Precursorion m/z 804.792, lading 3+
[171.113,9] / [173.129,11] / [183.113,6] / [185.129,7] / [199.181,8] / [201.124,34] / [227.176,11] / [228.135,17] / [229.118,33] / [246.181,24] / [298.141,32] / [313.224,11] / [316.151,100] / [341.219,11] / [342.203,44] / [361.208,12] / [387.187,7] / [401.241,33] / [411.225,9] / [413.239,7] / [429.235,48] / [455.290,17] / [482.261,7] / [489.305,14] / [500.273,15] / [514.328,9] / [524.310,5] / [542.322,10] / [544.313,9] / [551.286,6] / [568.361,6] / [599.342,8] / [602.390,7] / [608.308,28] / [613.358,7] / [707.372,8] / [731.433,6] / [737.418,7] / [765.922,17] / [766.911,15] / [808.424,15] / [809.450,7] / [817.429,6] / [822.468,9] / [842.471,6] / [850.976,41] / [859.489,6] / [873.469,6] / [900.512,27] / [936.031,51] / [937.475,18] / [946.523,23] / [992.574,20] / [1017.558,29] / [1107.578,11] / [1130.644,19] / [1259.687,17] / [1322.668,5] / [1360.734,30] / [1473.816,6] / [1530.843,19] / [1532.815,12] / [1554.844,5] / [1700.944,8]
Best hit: LSDLIAVGLGLTELASQEIKDVK
Assignment confidence: 99%
Not ruled out: -
Elemental formula: C107H186N26O36 | Intensity explained: 73% | Backbone bonds with an ion: 20 of 22 | Organism: Ectocarpus siliculosus
Labelled peaks: b3 = 316.151; y18^2 = 936.031; b4 = 429.235; y16^2 = 850.976; b2 = 201.124; a4 = 401.241; b3-H2O = 298.141; y12 = 1360.734; y9 = 1017.558; y17^2 = 900.512; y2 = 246.181; y8 = 946.523; y19^2 = 992.574; y14 = 1530.843; y10 = 1130.644; y14^2 = 765.922; AVG internal = 228.135; y11 = 1259.687; y9-H2O^2 = 500.273; y4 = 489.305; y3 = 361.208; LI internal = 227.176; a2 = 173.129; IAVG internal = 341.219; b5 = 542.322; y15^2 = 822.468; a5 = 514.328; b4-H2O = 411.225; AV internal = 171.113; LI-CO internal = 199.181; y16 = 1700.944; DLIA internal = 413.239; b6 = 613.358; y5 = 602.390; y13^2 = 737.418; IA internal = 185.129; y7 = 859.489; y7-NH3 = 842.471; y13 = 1473.816; y6 = 731.433; b2-H2O = 183.113; b5-H2O = 524.310
Another precursor seems to contribute: DLLLLDVTPLSQGIETVGGVM[+15.9949]TK (3+), giving b2 = 229.118; b3 = 342.203; b4 = 455.290; y5 = 551.286; y6 = 608.308; y7 = 707.372; y8 = 808.424; y11 = 1107.578; y13 = 1322.668

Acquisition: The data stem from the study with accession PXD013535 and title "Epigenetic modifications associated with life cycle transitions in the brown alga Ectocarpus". Species: Ectocarpus siliculosus. Sample conditions: strain: Ec32; material: histones from isolated nuclei; extract: acid-extracted histones, SDS-PAGE gel band, protease digest. Protease used: trypsin. These are HCD spectra acquired on Q Exactive HF-X.